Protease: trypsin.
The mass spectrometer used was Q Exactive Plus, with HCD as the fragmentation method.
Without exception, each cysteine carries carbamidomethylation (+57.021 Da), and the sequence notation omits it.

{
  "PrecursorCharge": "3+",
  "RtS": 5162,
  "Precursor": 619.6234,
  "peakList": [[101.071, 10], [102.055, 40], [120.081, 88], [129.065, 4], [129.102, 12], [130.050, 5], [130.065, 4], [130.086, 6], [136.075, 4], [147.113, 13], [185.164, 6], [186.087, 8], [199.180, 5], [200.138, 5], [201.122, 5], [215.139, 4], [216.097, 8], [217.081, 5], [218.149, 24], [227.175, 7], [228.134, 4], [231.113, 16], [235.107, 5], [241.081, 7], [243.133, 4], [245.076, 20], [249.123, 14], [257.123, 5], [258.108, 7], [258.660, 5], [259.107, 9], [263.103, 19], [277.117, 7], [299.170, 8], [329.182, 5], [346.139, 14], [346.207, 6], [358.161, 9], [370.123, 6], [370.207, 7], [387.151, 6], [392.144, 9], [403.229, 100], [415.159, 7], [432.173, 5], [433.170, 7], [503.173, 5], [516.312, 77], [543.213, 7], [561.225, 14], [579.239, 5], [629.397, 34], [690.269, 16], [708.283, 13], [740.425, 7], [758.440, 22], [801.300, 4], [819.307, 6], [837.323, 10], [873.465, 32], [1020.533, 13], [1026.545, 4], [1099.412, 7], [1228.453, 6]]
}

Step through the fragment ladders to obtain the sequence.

The neutral mass calculated from the precursor m/z 619.6234 and charge 3+ is 1855.848 Da.

y series, reading in from the C-terminus, initial value water plus a proton (19.018):
y1 147.113: +128.095 = K
y2 218.149: +71.036 = A
y3 346.207: +128.058 = Q
y4 403.229: +57.022 = G
y5 516.312: +113.083 = L/I
y6 629.397: +113.085 = L/I
y7 758.440: +129.043 = E
y8 873.465: +115.025 = D
y9 1020.533: +147.068 = F
MH+ minus the last y ion: 836.32 = a gap, not read here

We read the b series from the N-terminus, starting from a proton (1.007):
b2 277.117: +276.110 = a gap, perhaps E + F
b(n) 579.239: +302.122 = a gap, not read here
b(n) 708.283: +129.044 = E
b(n) 837.323: +129.040 = E
b(n) 1099.412: +262.089 = a gap, perhaps D + F, or M + M
b(n) 1228.453: +129.041 = E

These singly charged ions give only part of the sequence: <276.110><302.122>EEFDELLGQAK. L = Leu or Ile.

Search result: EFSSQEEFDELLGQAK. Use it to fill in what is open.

276.110 = EF (calculated 276.111)
302.122 = SSQ (calculated 302.123)
The whole peptide comes to 1855.848 Da, against 1855.848 measured.

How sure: 99%
Fragment ions: 403.229 [y4] | 120.081 [immonium F] | 516.312 [y5] | 102.055 [a1] | 629.397 [y6] | 873.465 [y8] | 218.149 [y2] | 758.440 [y7] | 245.076 [int(DE)] | 263.103 [int(FD)] | 690.269 [b6-18] | 249.123 [a2] | 346.139 [b3-18] | 561.225 [b5-18] | 708.283 [b6] | 1020.533 [y9] | 147.113 [y1] | 129.102 [y1-18] | 837.323 [b7] | 101.071 [immonium Q] | 392.144 [int(EFD)] | 259.107 [b2-18] | 358.161 [int(DEL)] | 299.170 [int(LGQ)] | 186.087 [int(GQ)] | 216.097 [int(SQ)] | 227.175 [int(LL)] | 258.108 [int(QE)] | 740.425 [y7-18] | 277.117 [b2] | 370.207 [int(LGQA)] | 1099.412 [b9] | 433.170 [b4-18] | 1228.453 [b10] | 130.086 [y1-17] | 819.307 [b7-18] | 346.207 [y3] | 387.151 [int(QEE)] | 199.180 [int(LL-28)] | 200.138 [y2-18] | 217.081 [int(DE-28)] | 257.123 [int(GQA)] | 432.173 [int(SSQE)] | 579.239 [b5] | 329.182 [y3-17] | 201.122 [y2-17] | 235.107 [int(FS)] | 258.660 [y5^2+] | 243.133 [int(EL)] | 215.139 [int(EL-28)]